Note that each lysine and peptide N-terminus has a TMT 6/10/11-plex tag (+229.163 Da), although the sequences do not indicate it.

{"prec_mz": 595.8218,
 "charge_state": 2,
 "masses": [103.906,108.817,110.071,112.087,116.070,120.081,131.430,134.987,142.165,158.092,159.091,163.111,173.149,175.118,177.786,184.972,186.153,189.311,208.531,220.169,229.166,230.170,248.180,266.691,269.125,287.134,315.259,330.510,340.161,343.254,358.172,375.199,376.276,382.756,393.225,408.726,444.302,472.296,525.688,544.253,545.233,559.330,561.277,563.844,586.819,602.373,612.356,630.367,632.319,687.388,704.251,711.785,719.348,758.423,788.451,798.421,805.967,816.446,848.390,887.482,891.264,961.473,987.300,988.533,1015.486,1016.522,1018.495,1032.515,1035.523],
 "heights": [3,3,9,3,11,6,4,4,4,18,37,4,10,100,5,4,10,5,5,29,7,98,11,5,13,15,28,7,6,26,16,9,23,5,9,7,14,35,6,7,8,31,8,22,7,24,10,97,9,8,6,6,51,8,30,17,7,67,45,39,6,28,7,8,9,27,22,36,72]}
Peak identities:
m/z 112.09: immonium R-NH3
m/z 158.09: y1-NH3
m/z 159.09: immonium W
m/z 175.12: y1
m/z 230.17: tag ion
m/z 287.13: y2-NH3
m/z 315.26: a1
m/z 343.25: b1
m/z 358.17: y3-NH3
m/z 375.20: y3
m/z 444.30: a2
m/z 472.30: b2
m/z 544.25: y4-NH3
m/z 559.33: b3
m/z 561.28: y4
m/z 586.82: p-H2O++
m/z 602.37: a4
m/z 612.36: b4-H2O
m/z 630.37: b4
m/z 632.32: y5
m/z 719.35: y6
m/z 788.45: a5
m/z 816.45: b5
m/z 848.39: y7
m/z 887.48: b6
m/z 988.53: a7
m/z 1016.52: b7
Top hit: LESAWAER
Certainty: 99%
Molecular formula: C50[13C]4H84N13[15N]O16 | Calculated monoisotopic mass: 1189.6294 Da | Precursor error: -0.3 ppm | Bond coverage: 7 of 7 | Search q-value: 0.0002 | Protein: Protein phosphatase Slingshot homolog 1 (SSH1, A0A8C0Z4A4) | Residues the ladder does not order: none

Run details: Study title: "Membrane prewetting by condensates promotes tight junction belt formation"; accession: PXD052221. The specimen is from Canis lupus familiaris. Experimental condition: strain: MDCK-II. Digested with trypsin. Spectrometer: Orbitrap Fusion Lumos.